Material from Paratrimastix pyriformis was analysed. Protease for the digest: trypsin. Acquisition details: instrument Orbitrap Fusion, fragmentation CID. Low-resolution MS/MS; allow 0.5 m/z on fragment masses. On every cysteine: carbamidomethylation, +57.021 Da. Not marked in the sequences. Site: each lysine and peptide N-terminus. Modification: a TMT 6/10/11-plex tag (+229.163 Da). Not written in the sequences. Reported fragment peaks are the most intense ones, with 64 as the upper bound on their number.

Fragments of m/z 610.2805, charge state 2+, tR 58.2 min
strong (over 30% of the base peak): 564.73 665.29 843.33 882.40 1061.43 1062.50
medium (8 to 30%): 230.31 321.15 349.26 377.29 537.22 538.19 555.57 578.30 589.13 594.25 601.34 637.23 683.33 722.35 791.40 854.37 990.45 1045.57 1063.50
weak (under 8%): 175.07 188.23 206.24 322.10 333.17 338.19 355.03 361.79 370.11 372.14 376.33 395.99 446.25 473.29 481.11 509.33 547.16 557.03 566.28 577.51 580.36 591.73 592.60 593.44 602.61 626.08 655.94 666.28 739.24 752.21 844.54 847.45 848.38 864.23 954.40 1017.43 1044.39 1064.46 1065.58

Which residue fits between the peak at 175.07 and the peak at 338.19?
The residue mass of tyrosine (Y) is 163.06, which matches the gap of 163.12.

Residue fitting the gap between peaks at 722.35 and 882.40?
The gap is 160.05, which matches cysteine (C) with carbamidomethylation, residue mass 160.03.

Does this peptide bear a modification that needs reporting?
No, none.

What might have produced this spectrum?
FCGAGCYR
Probability correct: 99%

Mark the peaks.
- b6, 882.40
- y7, 843.33
- b4, 665.29
- b5, 722.35
- b7, 1045.57
- y6, 683.33
- precursor-H2O²⁺, 601.34
- b1, 377.29
- b2, 537.22
- b3, 594.25
- y2-NH3, 321.15
- a1, 349.26
- a6, 854.37
- a7, 1017.43
- a2, 509.33
- y2, 338.19
- y3-NH3, 481.11
- y1, 175.07
- a3, 566.28

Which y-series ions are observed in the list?
y1, y2, y6 and y7.